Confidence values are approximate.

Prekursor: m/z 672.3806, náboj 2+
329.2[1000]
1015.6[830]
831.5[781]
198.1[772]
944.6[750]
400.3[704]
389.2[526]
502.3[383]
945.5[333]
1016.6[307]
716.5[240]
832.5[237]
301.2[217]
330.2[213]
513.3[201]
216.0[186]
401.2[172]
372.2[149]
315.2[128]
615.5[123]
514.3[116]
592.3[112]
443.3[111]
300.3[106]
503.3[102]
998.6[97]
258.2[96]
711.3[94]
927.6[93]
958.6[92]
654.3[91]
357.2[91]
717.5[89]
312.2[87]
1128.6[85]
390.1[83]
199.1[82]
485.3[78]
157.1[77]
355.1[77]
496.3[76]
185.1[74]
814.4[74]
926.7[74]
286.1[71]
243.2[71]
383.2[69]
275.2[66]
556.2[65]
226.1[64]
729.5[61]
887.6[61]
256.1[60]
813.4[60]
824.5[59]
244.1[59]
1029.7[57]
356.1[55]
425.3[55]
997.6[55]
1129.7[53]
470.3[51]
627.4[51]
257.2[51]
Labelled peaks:
y2+ +QK	275.2
y3+ +N	389.2
y4+ +I	502.3
y5+ +I	615.5
y6+ +T	716.5
y7+ +D	831.5
y8+ +I	944.6
y9+ +A	1015.6
y10+ +L	1128.6
b2+ +(+43.01)-TA	216.0
b3+ +L	329.2
b4+ +A	400.3
b5+ +I	513.3
b7+ +DT	729.5
y2-NH3+	258.2
y7-H2O+	813.4
y8-H2O+	926.7
y9-H2O+	997.6
y9-NH3+	998.6
b2-H2O+	198.1
b3-NH3+	312.2
b4-NH3+	383.2
b5-NH3+	496.3
b7-H2O+	711.3
b8-H2O+	824.5
a3+	301.2
a4+ or y3-NH3+	372.2
y8-NH3+ or a9+	927.6
y3+ isotope	390.1
b4+ isotope	401.2
y4+ isotope	503.3
y6+ isotope	717.5
y7+ isotope	832.5
y8+ isotope	945.5
y9+ isotope	1016.6
y10+ isotope	1129.7
Peptide: (+43.01)-TALAIDTIINQK - very likely
Mods: carbamylation on the N-terminus; Chemical formula: C58H102N16O20; Calculated mass: 1342.7456 Da; Precursor mass error: +0.8 ppm; Share of listed intensity explained: 80%; Bonds covered: 9 of 11; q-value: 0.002; Measured neutral mass: 1342.747 Da; Order taken from the database: T1-A2, Q11-K12

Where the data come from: Sample details: organism: enrichment culture (Acetobacterium wieringae and Comamonas sp.); material: cells; medium: H2/bicarbonate minimal medium; treatment: no isoprene; time: 10 days. The proteins underwent trypsin digestion. The mass spectrometer used was Orbitrap Fusion Lumos, with HCD as the fragmentation method. MS2 resolution: low (0.5 m/z tolerance).